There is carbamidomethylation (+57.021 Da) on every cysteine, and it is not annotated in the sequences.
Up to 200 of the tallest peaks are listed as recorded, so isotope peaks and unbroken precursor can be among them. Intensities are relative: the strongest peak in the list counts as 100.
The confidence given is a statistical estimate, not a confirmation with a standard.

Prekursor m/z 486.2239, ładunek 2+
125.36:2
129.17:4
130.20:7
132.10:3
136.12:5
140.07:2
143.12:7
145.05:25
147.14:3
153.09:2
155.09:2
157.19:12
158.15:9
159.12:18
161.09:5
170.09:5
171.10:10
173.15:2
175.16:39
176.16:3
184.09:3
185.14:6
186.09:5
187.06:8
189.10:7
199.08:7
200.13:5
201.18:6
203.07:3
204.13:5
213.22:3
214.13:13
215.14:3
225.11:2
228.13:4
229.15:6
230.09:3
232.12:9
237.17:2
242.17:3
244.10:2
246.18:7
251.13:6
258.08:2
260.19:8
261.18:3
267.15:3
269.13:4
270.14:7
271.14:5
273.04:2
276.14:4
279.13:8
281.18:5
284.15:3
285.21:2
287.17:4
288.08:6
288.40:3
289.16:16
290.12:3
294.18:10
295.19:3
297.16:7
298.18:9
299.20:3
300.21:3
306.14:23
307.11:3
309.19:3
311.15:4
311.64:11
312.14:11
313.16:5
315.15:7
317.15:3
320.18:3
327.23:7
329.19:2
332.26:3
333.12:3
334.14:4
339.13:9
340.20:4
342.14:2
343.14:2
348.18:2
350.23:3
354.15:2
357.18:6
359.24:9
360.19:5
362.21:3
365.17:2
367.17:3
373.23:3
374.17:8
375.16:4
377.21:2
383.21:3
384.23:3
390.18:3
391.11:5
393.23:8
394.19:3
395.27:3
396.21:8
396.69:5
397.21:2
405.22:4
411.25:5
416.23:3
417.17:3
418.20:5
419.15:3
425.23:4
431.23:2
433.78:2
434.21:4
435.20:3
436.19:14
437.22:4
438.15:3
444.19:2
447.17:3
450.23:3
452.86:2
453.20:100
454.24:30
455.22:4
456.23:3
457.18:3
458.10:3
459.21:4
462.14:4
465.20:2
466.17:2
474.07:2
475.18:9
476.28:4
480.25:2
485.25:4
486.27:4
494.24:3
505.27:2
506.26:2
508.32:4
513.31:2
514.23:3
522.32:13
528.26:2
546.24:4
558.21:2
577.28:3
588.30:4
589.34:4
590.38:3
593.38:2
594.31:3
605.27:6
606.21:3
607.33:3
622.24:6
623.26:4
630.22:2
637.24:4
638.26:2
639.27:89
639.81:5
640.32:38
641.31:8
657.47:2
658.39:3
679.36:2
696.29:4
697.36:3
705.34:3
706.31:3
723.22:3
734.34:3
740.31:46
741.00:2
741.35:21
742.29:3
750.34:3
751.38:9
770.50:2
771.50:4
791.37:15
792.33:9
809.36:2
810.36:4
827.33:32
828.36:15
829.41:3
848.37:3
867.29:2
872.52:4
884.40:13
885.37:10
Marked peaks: [(175.16, "y1"), (306.14, "y2"), (453.20, "y3"), (639.27, "y4"), (740.31, "y5"), (827.33, "y6"), (884.40, "y7"), (145.05, "b2"), (232.12, "b3"), (333.12, "b4"), (289.16, "y2-NH3"), (436.19, "y3-NH3"), (214.13, "b3-H2O"), (315.15, "b4-H2O"), (159.12, "imm. W"), (437.22, "y3-NH3 iso1"), (454.24, "y3 iso1"), (828.36, "y6 iso1")]
Top hit: SGSTWFMR (confidence 0.99)
Elemental formula: C43H62N12O12S
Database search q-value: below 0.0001
Protein match: Sulfotransferase (Tery_1481, Q115Q4)
Position in protein: 167-174
Measured neutral mass: 970.433 Da
Order not shown by the fragments: none

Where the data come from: This one is from Trichodesmium erythraeum IMS101. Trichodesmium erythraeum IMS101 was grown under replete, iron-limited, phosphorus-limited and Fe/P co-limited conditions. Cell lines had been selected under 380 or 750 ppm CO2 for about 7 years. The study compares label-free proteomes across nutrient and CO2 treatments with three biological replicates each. Conditions of this sample: strain: IMS101. Digestion protease: trypsin. Spectrometer: Orbitrap Fusion. Fragments were measured at unit resolution, so match them within 0.5 m/z.